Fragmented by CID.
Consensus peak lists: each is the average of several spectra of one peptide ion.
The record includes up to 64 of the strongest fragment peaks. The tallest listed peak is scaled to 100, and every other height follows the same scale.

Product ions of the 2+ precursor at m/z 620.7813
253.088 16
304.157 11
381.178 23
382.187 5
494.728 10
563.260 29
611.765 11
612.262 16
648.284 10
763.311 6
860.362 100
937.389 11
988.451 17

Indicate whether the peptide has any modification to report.
Negative.

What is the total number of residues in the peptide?
Residues: 10.

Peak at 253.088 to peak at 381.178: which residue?
The gap equals 128.090 and corresponds to lysine (K), which has a residue mass of 128.095.

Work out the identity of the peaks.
{"b2": 253.09, "y2": 304.16, "b3": 381.18, "b3 M+1": 382.19, "y8²⁺": 494.73, "y9²⁺": 563.26, "precursor-H2O²⁺": 611.77, "precursor-NH3²⁺": 612.26, "y5": 648.28, "y6": 763.31, "y7": 860.36, "b8": 937.39, "y8": 988.45}

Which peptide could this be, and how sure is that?
1) DHKPDQTDER	99%

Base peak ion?
m/z 860.362 represents y7, namely the last 7 residues (PDQTDER), charge 1+.

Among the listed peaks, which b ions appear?
b2, b3 and b8.

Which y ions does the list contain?
y2, y5, y6, y7, y8 and y9.